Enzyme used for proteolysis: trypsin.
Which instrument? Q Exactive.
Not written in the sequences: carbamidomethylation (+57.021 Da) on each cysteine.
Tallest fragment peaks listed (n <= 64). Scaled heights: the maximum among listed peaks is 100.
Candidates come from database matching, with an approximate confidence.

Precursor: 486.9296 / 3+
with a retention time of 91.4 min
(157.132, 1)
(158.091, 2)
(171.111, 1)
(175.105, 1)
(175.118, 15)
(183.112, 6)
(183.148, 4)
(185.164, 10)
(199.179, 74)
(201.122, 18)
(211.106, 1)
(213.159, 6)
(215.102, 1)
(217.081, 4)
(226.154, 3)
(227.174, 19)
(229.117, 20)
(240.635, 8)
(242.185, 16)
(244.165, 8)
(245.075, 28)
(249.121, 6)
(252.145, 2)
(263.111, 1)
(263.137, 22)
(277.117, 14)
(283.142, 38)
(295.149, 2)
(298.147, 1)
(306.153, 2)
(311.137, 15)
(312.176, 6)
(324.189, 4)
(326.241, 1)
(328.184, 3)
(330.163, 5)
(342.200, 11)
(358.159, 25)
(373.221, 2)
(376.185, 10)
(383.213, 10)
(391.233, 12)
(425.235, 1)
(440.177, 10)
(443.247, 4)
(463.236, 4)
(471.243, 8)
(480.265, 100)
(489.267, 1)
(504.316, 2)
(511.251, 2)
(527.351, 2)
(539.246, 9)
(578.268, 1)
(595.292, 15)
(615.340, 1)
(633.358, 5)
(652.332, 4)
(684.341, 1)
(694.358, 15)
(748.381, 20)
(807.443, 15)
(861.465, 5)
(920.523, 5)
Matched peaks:
- 175.12: y1
- 312.18: y2
- 383.21: y3
- 480.27: y4
- 240.64: y4²⁺
- 595.29: y5
- 298.15: y5²⁺
- 694.36: y6
- 807.44: y7
- 920.52: y8
- 311.14: b2
- 440.18: b3
- 539.25: b4
- 652.33: b5
- 158.09: y1-NH3
- 295.15: y2-NH3
- 463.24: y4-NH3
- 578.27: y5-NH3
- 283.14: a2
- 511.25: a4
- 185.16: int VI-CO
- 199.18: int IL-CO
- 201.12: int EV-CO
- 211.11: int EV-H2O
- 213.16: int VI
- 215.10: int VD
- 227.17: int IL
- 229.12: int EV
- 306.15: int PAH
- 324.19: int EVI-H2O
- 326.24: int VIL
- 328.18: int LVD
- 342.20: int EVI
- 425.24: int LVDP
Leading candidate: FYEVILVDPAHR [secure]
Monoisotopic mass: 1457.7667 Da; Mass error: +0.2 ppm; Share of listed intensity explained: 67%; Bonds covered: 10 of 11; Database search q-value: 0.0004; Precursor neutral mass: 1457.767 Da